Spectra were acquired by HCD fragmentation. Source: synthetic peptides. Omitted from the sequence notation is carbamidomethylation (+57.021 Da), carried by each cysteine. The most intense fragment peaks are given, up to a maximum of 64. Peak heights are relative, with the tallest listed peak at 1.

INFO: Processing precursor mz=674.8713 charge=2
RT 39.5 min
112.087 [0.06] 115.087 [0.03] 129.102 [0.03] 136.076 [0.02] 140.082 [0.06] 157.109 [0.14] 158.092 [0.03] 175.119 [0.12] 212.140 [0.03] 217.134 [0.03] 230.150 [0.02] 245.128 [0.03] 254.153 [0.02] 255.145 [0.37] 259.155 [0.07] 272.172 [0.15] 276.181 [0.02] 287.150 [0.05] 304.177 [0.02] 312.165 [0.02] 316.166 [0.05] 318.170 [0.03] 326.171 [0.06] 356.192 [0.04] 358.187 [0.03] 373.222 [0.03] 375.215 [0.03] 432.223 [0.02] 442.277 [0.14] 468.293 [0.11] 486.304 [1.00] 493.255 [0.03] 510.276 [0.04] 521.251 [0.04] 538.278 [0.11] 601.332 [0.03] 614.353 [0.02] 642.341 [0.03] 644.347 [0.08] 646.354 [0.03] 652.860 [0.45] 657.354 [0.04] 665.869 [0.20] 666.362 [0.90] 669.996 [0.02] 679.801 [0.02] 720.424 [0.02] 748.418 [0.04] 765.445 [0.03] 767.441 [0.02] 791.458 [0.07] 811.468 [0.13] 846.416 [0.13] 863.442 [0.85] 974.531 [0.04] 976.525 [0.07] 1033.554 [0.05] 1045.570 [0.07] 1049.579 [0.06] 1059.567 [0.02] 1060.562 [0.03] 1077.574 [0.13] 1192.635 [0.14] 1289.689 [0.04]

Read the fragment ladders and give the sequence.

Taking the precursor at m/z 674.8713 with its charge of 2+, we get a neutral mass of 1347.728 Da.

The y series goes from the C-terminus, and its starting value is water plus a proton (19.018):
y1 175.119: +156.101 = R
y2 272.172: +97.053 = P
y3 373.222: +101.050 = T
y4 486.304: +113.082 = L/I
y5 601.332: +115.028 = D
y7 811.468: +210.136 = a gap, perhaps L/I + P
y8 974.531: +163.063 = Y
y9 1045.570: +71.039 = A
y10 1192.635: +147.065 = F
Gap from the last y ion to MH+: 156.10 = R

Reading from the N-terminal end, the b series starts at a proton (1.007):
b2 304.177: +303.170 = a gap, perhaps F + R
b3 375.215: +71.038 = A
b4 538.278: +163.063 = Y
b6 748.418: +210.140 = a gap, perhaps L/I + P
b7 863.442: +115.024 = D
b8 976.525: +113.083 = L/I
b9 1077.574: +101.049 = T
From the last b ion to the whole peptide (MH+ - H2O): 253.15 = a gap, perhaps P + R

These singly charged ions give only part of the sequence: RFAY[210.140]DLTPR. L stands for leucine or isoleucine, which have the same mass.

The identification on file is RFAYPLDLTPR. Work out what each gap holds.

210.140 = PL (calculated 210.137)
The whole peptide comes to 1347.730 Da, against 1347.728 measured.

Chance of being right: 99%
Peak annotations: R-NH3 immonium at 112.087, Y immonium at 136.076, y1-H2O at 157.109, y1-NH3 at 158.092, y1 at 175.119, y2-NH3 at 255.145, y2 at 272.172, a2 at 276.181, b2-NH3 at 287.150, b2 at 304.177, b5++ at 318.170, int(PLD) at 326.171, y3-NH3 at 356.192, b3-NH3 at 358.187, y3 at 373.222, b3 at 375.215, b7++ at 432.223, y4-H2O at 468.293, y4 at 486.304, b4-NH3 at 521.251, b4 at 538.278, y5 at 601.332, precursor-H2O++ at 665.869, precursor-NH3++ at 666.362, a6 at 720.424, b6 at 748.418, y7 at 811.468, b7-NH3 at 846.416, b7 at 863.442, y8 at 974.531, b8 at 976.525, y9 at 1045.570, a9 at 1049.579, b9-H2O at 1059.567, b9-H2O iso1 at 1060.562, b9 at 1077.574, y10 at 1192.635